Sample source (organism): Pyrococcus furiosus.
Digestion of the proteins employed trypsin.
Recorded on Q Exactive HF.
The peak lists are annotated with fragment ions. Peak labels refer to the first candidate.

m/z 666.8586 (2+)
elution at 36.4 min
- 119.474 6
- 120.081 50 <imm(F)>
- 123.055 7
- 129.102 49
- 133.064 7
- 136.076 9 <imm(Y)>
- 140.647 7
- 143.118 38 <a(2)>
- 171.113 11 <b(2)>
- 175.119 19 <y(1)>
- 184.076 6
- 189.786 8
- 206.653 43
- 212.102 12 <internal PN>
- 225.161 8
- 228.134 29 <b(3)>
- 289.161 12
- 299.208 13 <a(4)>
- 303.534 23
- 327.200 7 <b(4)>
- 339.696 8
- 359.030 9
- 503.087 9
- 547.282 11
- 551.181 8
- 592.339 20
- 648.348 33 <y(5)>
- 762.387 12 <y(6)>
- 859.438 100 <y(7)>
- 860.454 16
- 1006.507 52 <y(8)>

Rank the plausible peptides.
GIGVFPNPNYVR 99%

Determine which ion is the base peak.
Assignment for m/z 859.438: y(7), i.e. the last 7 residues (PNPNYVR), charge 1+.

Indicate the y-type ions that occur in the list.
y1, y5, y6, y7 and y8.

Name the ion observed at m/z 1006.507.
m/z 1006.507 = y(8); the last 8 residues (FPNPNYVR), charge 1+.